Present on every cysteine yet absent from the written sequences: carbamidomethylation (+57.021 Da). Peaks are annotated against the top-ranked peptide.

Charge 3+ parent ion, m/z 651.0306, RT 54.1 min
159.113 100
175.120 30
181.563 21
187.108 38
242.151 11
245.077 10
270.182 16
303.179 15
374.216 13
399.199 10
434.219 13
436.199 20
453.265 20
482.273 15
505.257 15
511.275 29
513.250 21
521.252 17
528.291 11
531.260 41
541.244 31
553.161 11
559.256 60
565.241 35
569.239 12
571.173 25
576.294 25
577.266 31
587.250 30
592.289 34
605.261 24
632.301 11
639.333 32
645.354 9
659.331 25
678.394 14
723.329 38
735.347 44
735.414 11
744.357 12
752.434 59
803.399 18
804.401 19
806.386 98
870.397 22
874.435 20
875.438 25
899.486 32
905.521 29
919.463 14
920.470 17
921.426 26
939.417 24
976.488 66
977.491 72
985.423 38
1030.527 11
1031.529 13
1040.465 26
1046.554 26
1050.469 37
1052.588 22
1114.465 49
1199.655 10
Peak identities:
- 175.12: y1 +R
- 303.18: y2 +Q
- 374.22: y3 +A
- 511.28: y4 +H
- 639.33: y5 +Q
- 899.49: y7 +FL
- 1046.55: y8 +F
- 482.27: b4
- 678.39: b6 +PV
- 735.41: b7 +G
- 905.52: b8 +K[Acetyl]
- 453.27: b8^2
- 1052.59: b9 +F
- 1199.66: b10 +F
- 645.35: precursor-NH3^3
Peptide: RPVEPVGK[Acetyl]FFLQHAQR
Confidence in the match: 0.99
Runners-up: none close
Calculated monoisotopic mass: 1950.0588 Da; Mass error: +5.7 ppm; Explained intensity: 18%; Bond coverage: 11 of 15; Source protein: Zuotin (ZUO1, P32527); Position in protein: 27-42; Protein's organism: Saccharomyces cerevisiae; Neutral mass: 1950.070 Da

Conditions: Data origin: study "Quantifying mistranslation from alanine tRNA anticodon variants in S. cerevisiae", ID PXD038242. The specimen is from Saccharomyces cerevisiae. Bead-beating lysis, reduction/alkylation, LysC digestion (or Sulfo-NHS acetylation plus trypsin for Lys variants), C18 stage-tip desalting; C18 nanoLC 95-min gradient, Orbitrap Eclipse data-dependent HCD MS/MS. The sample: material: cells; medium: medium lacking leucine and uracil. Digestion enzyme: trypsin. How were the spectra acquired? On Orbitrap Eclipse, using HCD.